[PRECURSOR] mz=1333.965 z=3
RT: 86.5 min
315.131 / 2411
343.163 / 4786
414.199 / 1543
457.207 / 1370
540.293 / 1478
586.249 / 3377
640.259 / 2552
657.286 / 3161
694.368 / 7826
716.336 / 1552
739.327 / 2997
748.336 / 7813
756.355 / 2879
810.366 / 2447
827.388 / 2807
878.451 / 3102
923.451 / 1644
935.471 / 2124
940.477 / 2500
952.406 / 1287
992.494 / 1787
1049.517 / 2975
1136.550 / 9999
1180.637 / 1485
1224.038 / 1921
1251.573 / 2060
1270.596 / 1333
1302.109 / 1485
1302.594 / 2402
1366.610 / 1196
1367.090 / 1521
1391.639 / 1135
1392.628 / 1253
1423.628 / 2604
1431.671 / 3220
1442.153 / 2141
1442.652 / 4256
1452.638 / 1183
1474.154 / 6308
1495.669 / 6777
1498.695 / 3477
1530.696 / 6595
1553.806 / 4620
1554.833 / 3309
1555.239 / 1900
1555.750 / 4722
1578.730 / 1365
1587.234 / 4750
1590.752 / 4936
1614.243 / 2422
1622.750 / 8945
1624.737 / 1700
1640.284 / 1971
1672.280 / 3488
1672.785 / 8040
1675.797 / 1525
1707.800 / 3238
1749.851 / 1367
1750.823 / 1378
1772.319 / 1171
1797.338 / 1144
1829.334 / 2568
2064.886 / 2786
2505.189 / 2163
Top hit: NDINEAVALLTNERPGLDYGGYEPM(ox)DSGGGPSPGPGGGPR (99%)
Mods: oxidation on M25
Calculated monoisotopic mass: 3998.8341 Da
Intensity explained: 89%
Bond coverage: 21 of 39
Source protein: Ubiquitin carboxyl-terminal hydrolase 24 (USP24, Q9UPU5)
Taxon: Homo sapiens
Observed mass: 3998.873 Da
Order not fixed by the main ion series: N1-I3, E13-R14, P15-D18, Y19-E23, P24-M25, P31-S32, P33-G34, P35-R40
Fragment assignments:
315.131 / 2411 [NEA internal]
343.163 / 4786 [b3]
414.199 / 1543 [NEAV internal]
457.207 / 1370 [b4]
540.293 / 1478 [y6]
586.249 / 3377 [b5]
640.259 / 2552 [b6-NH3]
657.286 / 3161 [b6]
694.368 / 7826 [y8]
716.336 / 1552 [y17-CH4SO++]
739.327 / 2997 [b7-NH3]
748.336 / 7813 [y17++]
756.355 / 2879 [b7]
810.366 / 2447 [b8-NH3]
827.388 / 2807 [b8]
878.451 / 3102 [y10]
923.451 / 1644 [b9-NH3]
935.471 / 2124 [y11]
940.477 / 2500 [b9]
952.406 / 1287 [none]
992.494 / 1787 [y12]
1049.517 / 2975 [y13]
1136.550 / 9999 [y14]
1180.637 / 1485 [none]
1224.038 / 1921 [y26++]
1251.573 / 2060 [y15]
1270.596 / 1333 [none]
1302.109 / 1485 [none]
1302.594 / 2402 [none]
1366.610 / 1196 [y28++]
1367.090 / 1521 [none]
1391.639 / 1135 [y29-CH4SO++]
1392.628 / 1253 [none]
1423.628 / 2604 [y29++]
1431.671 / 3220 [y17-CH4SO]
1442.153 / 2141 [y30-CH4SO++]
1442.652 / 4256 [y30-CH4SO++ isotope]
1452.638 / 1183 [none]
1474.154 / 6308 [y30++]
1495.669 / 6777 [y17]
1498.695 / 3477 [y31-CH4SO++]
1530.696 / 6595 [y31++]
1553.806 / 4620 [b14]
1554.833 / 3309 [none]
1555.239 / 1900 [y32-CH4SO++]
1555.750 / 4722 [y32-CH4SO++ isotope]
1578.730 / 1365 [y32-NH3++]
1587.234 / 4750 [y32++]
1590.752 / 4936 [y33-CH4SO++]
1614.243 / 2422 [y33-NH3++]
1622.750 / 8945 [y33++]
1624.737 / 1700 [none]
1640.284 / 1971 [y34-CH4SO++]
1672.280 / 3488 [y34++]
1672.785 / 8040 [y34++ isotope]
1675.797 / 1525 [none]
1707.800 / 3238 [y35++]
1749.851 / 1367 [none]
1750.823 / 1378 [none]
1772.319 / 1171 [y36++]
1797.338 / 1144 [none]
1829.334 / 2568 [y37++]
2064.886 / 2786 [y22]
2505.189 / 2163 [b23]

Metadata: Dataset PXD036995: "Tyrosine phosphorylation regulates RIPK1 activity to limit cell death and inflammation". The sample comes from Homo sapiens. Conditions of this sample: strain: HEK293T; material: cells; genotype: overexpression of Flag-tagged human RIPK1; treatment: anti-Flag pull-down of Flag-RIPK1; extract: anti-Flag immunoprecipitate, in-gel tryptic digest. The proteins underwent trypsin digestion. Setup: Orbitrap Fusion, HCD.